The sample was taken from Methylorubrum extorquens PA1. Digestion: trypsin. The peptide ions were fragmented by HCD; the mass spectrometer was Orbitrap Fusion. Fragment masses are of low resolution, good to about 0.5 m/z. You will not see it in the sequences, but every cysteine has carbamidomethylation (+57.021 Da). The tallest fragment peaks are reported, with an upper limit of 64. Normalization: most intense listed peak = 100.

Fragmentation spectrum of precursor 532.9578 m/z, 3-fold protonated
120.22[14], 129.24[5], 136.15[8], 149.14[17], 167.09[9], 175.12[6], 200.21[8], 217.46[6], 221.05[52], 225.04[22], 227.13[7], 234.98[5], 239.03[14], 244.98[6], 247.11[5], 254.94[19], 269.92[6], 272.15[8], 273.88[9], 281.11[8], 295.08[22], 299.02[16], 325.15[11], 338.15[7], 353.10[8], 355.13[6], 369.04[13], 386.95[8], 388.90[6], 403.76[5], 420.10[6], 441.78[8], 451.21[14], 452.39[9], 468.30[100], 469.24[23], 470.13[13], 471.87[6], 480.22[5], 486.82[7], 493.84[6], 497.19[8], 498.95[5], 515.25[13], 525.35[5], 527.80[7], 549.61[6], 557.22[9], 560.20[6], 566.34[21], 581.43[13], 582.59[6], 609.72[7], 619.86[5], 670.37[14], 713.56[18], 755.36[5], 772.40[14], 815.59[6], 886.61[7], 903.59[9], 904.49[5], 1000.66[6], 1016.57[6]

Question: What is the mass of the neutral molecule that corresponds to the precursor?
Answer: Result 1595.852 Da; calc: (m/z − 1.00728) × 3.

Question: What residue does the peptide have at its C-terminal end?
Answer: Arginine, R.

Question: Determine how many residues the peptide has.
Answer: Residues: 14.

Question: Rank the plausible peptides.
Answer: QNFPIGDMLIPVPR
Certainty: high, 99%
Could also be: none found

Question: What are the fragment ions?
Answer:
468.30,y4+
225.04,b2-H2O+
451.21,y4-NH3+
120.22,imm. F
772.40,b7+
581.43,y5+
903.59,b8+
386.95,b7++
272.15,y2+
1016.57,b9+
582.59,y5+ isotope
175.12,y1+
904.49,b8+ isotope

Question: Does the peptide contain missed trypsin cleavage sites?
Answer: None were missed.

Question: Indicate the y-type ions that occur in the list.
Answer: y1, y2, y4 and y5.

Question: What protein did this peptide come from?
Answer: Fumarylacetoacetate hydrolase family protein (KEC54_12160, A0AAX3WP01), residues 192 to 205 (not unique: other genes encoding it, 2).